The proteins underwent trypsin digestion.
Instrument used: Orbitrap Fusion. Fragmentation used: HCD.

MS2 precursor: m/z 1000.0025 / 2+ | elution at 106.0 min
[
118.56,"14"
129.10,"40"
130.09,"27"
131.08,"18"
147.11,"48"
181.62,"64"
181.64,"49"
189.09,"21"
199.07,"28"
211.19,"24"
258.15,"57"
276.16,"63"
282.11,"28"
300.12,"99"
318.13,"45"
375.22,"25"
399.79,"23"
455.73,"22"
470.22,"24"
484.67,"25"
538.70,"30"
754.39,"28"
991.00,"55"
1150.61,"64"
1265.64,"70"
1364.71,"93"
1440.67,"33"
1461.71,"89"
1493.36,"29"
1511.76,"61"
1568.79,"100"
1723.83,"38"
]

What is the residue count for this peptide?
17 residues in total.

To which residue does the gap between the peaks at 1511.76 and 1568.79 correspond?
With a residue mass of 57.02, glycine (G) matches the gap of 57.03.

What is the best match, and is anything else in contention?
ESTLGFVDLLRDDYVEK, 99%

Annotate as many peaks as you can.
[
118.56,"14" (none)
129.10,"40" (y1-H2O)
130.09,"27" (y1-NH3)
131.08,"18" (none)
147.11,"48" (y1)
181.62,"64" (none)
181.64,"49" (none)
189.09,"21" (a2)
199.07,"28" (b2-H2O)
211.19,"24" (none)
258.15,"57" (y2-H2O)
276.16,"63" (y2)
282.11,"28" (none)
300.12,"99" (b3-H2O)
318.13,"45" (b3)
375.22,"25" (y3)
399.79,"23" (none)
455.73,"22" (none)
470.22,"24" (b5-H2O)
484.67,"25" (none)
538.70,"30" (none)
754.39,"28" (none)
991.00,"55" (parent-H2O 2+)
1150.61,"64" (y9)
1265.64,"70" (y10)
1364.71,"93" (y11)
1440.67,"33" (none)
1461.71,"89" (b13)
1493.36,"29" (none)
1511.76,"61" (y12)
1568.79,"100" (y13)
1723.83,"38" (b15)
]

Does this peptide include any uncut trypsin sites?
1, located after R11.